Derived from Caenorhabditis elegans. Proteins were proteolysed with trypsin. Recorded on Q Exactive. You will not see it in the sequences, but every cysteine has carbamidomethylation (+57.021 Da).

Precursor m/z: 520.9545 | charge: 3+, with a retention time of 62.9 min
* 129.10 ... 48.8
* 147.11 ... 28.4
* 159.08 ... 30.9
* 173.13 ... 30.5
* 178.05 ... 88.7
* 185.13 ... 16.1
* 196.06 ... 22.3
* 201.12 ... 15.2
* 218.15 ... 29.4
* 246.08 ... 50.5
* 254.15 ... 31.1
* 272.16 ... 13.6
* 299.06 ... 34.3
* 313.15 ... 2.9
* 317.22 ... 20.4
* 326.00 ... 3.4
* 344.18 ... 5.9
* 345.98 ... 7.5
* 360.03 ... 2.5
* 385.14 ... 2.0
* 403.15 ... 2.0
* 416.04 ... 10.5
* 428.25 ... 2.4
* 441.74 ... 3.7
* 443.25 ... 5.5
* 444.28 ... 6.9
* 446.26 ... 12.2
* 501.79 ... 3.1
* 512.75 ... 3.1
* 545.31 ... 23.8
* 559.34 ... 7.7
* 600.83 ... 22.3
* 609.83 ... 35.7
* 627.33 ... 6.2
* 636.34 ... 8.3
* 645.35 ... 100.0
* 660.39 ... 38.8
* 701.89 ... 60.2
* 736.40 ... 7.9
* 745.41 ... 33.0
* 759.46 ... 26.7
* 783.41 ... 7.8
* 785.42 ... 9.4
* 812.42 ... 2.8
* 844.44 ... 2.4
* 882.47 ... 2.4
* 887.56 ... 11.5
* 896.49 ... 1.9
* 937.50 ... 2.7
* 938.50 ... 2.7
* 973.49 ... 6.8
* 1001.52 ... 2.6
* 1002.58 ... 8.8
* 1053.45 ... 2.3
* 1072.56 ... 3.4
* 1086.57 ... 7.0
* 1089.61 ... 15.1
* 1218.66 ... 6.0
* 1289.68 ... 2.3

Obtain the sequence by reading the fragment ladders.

Given a precursor m/z of 520.9545 and a charge of 3+, the neutral mass equals 1559.842 Da.

y series | from C-terminus | start H2O + H+ (19.018):
y1 147.11: +128.09 = K
y2 218.15: +71.04 = A
y3 317.22: +99.07 = V
y4 446.26: +129.04 = E
y5 559.34: +113.08 = L/I
y6 660.39: +101.05 = T
y7 759.46: +99.07 = V
y8 887.56: +128.10 = K
y9 1002.58: +115.02 = D
y10 1089.61: +87.03 = S
y11 1218.66: +129.05 = E
y12 1289.68: +71.02 = A
Intact peptide (MH+) less the final y ion: 271.17 = residues left unassigned

With a proton (1.007) as the starting point, the b ladder from the N-terminus reads:
b2 159.08: +158.07 = a gap that fits A + S, or G + T (order open)
b3 272.16: +113.08 = L/I

What the steps support is {158.07}LAESDKVTLEVAK; they leave the rest open. Any L could be I.

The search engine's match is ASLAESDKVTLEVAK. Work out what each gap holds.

The gap of 158.07 is AS, calculated 158.069.
The whole peptide comes to 1559.841 Da, against 1559.842 measured.

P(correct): 99%
Ion assignments: 129.10 = y1-18, 147.11 = y1, 159.08 = b2, 185.13 = int. LA, 201.12 = y2-17, 218.15 = y2, 254.15 = b3-18, 272.16 = b3, 317.22 = y3, 344.18 = int. TLE, 403.15 = int. AESD, 428.25 = y4-18, 443.25 = int. VTLE, 444.28 = y8^2, 446.26 = y4, 501.79 = y9^2, 545.31 = y10^2, 559.34 = y5, 600.83 = y11-18^2, 609.83 = y11^2, 636.34 = y12-18^2, 645.35 = y12^2, 660.39 = y6, 701.89 = y13^2, 736.40 = y14-18^2, 745.41 = y14^2, 759.46 = y7, 887.56 = y8, 1002.58 = y9, 1089.61 = y10, 1218.66 = y11, 1289.68 = y12